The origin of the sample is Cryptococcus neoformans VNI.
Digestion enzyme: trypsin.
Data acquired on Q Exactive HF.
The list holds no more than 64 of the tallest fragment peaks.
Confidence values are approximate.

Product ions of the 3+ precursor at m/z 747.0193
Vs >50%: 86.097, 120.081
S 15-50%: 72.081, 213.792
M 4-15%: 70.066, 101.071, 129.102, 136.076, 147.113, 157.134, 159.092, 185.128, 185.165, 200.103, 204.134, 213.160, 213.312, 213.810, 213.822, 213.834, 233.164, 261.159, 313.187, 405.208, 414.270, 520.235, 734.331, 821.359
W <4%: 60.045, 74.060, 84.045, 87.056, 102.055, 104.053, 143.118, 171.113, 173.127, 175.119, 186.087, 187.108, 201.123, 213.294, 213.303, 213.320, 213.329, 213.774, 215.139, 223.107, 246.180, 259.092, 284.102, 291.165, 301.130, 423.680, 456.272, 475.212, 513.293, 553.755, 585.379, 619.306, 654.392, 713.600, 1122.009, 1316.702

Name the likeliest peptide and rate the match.
WNNAGTMALFLAQSDVDNSGK
Conf.: 99%

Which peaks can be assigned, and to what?
60.05 -> immonium S | 72.08 -> immonium V | 74.06 -> y1(2+) | 84.05 -> immonium Q-NH3 | 86.10 -> immonium L/I | 87.06 -> immonium N | 101.07 -> immonium Q | 104.05 -> immonium M | 120.08 -> immonium F | 129.10 -> y1-H2O | 147.11 -> y1 | 157.13 -> internal-AL-CO | 159.09 -> immonium W | 185.13 -> internal-AL | 186.09 -> internal-NA | 187.11 -> y2-NH3 | 200.10 -> internal-AQ | 204.13 -> y2 | 233.16 -> internal-LF-CO | 261.16 -> internal-LF | 284.10 -> b2-NH3 | 291.17 -> y3 | 301.13 -> b2 | 313.19 -> internal-LAQ | 405.21 -> y4 | 475.21 -> y9(2+) | 520.24 -> y5 | 619.31 -> y6 | 734.33 -> y7 | 821.36 -> y8

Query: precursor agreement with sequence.
The theoretical value, m/z 747.0198, yields a relative error of -0.7 ppm.

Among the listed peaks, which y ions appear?
y1, y2, y3, y4, y5, y6, y7, y8 and y9.

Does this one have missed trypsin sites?
No, none.

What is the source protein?
Eukaryotic translation initiation factor 2A (CNAG_05366, J9VWD6), residues 257 to 277.